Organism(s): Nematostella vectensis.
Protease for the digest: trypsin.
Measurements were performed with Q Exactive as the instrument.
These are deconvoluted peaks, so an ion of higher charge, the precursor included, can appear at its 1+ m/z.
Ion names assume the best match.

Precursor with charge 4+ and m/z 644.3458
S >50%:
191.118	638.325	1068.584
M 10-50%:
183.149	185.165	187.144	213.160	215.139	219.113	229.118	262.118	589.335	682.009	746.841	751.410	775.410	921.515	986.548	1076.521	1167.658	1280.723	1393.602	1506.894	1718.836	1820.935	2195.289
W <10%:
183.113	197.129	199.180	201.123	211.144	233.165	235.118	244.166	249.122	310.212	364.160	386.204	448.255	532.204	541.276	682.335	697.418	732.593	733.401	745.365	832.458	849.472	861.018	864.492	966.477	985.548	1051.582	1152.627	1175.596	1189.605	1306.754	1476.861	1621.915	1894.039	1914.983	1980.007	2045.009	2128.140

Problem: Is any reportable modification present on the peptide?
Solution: None to report.

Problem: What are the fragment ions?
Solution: y(4) = 541.276, y(5) = 638.325, y(6) = 751.410, y(7) = 864.492, y(8) = 921.515, y(9) = 1068.584, y(10) = 1167.658, y(13) = 1476.861, y(17) = 1894.039, y(19) = 2128.140, b(2) = 219.113, y(3)-H2O = 386.204, y(6)-H2O = 733.401, a(2) = 191.118, internal PL-CO = 183.149, internal LV-CO = 185.165, internal ID-CO = 201.123, internal PL = 211.144, internal LV = 213.160, internal ID = 229.118, internal PH = 235.118, internal PLV = 310.212, internal PHE = 364.160

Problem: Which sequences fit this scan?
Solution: AFIDSFDSSKPLVVFGLLPHEQK, probability 99%

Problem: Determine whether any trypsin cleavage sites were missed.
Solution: It has none.

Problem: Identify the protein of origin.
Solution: Pre-rRNA-processing protein TSR1 homolog (NEMVEDRAFT_v1g170367, A7SGF5), residues 565 to 587.

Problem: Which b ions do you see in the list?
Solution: b2.